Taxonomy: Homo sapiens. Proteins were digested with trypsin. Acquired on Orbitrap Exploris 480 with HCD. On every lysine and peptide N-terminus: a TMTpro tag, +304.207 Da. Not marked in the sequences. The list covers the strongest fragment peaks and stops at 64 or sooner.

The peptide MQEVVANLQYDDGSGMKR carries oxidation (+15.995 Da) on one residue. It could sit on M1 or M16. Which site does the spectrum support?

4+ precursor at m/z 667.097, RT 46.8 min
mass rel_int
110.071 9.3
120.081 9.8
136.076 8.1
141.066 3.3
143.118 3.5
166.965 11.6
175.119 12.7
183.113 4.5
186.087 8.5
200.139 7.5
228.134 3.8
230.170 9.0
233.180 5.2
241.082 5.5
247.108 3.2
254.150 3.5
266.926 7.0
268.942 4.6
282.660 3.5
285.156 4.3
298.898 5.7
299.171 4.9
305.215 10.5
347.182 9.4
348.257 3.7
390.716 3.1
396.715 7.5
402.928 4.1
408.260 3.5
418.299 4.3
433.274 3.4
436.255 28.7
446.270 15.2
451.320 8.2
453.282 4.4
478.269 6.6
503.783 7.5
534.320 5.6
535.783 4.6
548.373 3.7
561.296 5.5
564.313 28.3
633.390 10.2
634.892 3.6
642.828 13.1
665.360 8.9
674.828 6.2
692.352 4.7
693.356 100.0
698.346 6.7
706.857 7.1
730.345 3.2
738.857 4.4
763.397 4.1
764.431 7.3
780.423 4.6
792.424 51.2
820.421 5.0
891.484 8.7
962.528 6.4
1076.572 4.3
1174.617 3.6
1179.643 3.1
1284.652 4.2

The location is M16: MQEVVANLQYDDGSGM(ox)KR. The assignment to M16 agrees with b1 at 436.255, b3 at 693.356 and b4 at 792.424, while the assignment to M1 does not.

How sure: 0.99
Ion assignments: 136.076: imm(Y), 175.119: y1, 186.087: AN internal, 200.139: NL-CO internal, 228.134: NL internal, 285.156: VAN internal, 299.171: ANL internal, 305.215: cleaved tag, 408.260: a1, 436.255: b1, 446.270: y6-CH4SO²⁺, 478.269: y6²⁺, 503.783: y7-CH4SO²⁺, 535.783: y7²⁺, 564.313: b2, 642.828: y9-CH4SO²⁺, 665.360: a3, 674.828: y9²⁺, 693.356: b3, 706.857: y10-CH4SO²⁺, 730.345: y10-NH3²⁺, 738.857: y10²⁺, 764.431: a4, 792.424: b4, 891.484: b5, 962.528: b6, 1076.572: b7, 1284.652: y9-CH4SO